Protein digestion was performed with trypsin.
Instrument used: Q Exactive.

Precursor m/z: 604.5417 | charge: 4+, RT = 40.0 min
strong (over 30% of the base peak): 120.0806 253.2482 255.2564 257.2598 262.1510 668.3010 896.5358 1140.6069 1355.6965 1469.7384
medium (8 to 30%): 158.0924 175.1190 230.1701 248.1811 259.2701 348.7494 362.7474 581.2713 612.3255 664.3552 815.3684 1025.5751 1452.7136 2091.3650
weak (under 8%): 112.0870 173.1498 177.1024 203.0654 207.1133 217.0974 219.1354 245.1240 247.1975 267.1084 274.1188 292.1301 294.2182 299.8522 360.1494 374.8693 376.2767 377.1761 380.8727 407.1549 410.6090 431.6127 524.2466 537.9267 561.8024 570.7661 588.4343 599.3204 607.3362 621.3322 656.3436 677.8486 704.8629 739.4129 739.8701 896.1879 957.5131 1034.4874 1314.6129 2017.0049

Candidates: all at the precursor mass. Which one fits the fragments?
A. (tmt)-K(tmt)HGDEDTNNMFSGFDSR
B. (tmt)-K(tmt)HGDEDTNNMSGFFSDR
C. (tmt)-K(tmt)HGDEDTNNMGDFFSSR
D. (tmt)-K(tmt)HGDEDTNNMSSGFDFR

Option A, (tmt)-K(tmt)HGDEDTNNMFSGFDSR. Matches among the b and y ions: 16 for A, 13 for B, 12 for C and 11 for D.

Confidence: 99%
Fragment matches:
112.0870  immonium R-NH3
120.0806  immonium F
158.0924  y1-NH3
175.1190  y1
203.0654  internal DS
230.1701  whole tag
245.1240  y2-NH3
262.1510  y2
274.1188  internal FSG-H2O
292.1301  internal FSG
294.2182  b1++
360.1494  y3-NH3
362.7474  b2++
377.1761  y3
380.8727  b6+++
407.1549  internal SGFD
524.2466  y4
561.8024  b6-H2O++
581.2713  y5
612.3255  b7-H2O++
621.3322  b7++
668.3010  y6
815.3684  y7
896.5358  b4
1025.5751  b5
1140.6069  b6
1355.6965  b8
1452.7136  b9-NH3
1469.7384  b9